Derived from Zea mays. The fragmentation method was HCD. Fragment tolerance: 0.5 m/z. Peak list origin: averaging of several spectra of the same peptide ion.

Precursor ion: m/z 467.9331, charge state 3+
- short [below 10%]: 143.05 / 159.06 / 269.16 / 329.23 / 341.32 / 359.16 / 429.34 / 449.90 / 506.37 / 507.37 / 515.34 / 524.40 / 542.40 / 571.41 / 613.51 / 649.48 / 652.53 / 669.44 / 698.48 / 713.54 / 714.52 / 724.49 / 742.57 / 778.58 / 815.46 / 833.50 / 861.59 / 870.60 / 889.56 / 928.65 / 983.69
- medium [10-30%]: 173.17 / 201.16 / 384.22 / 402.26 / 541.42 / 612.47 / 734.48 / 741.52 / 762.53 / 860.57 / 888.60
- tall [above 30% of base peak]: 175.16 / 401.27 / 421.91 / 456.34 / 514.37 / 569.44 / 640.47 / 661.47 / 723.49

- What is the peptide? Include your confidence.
  REAVLATFLPER
Estimated probability: 99%

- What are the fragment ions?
  y1 (175.16), y3^2 (201.16), b2-NH3 (269.16), a3 (329.23), y3-NH3 (384.22), y3 (401.27), y3 isotope (402.26), b4 (456.34), y4 (514.37), y4 isotope (515.34), b5 (569.44), a6 (612.47), b6 (640.47), y5 (661.47), a7 (713.54), b7-H2O (723.49), b7-H2O isotope (724.49), b7 (741.52), b7 isotope (742.57), y6 (762.53), y7 (833.50), a8 (860.57), b8-H2O (870.60), b8 (888.60), b8 isotope (889.56)

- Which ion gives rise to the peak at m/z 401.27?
  That's y3 at m/z 401.27, in other words the last 3 residues (PER), charge 1+.

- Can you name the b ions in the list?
  b4, b5, b6, b7 and b8.

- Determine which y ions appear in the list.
  y1, y3, y4, y5, y6 and y7.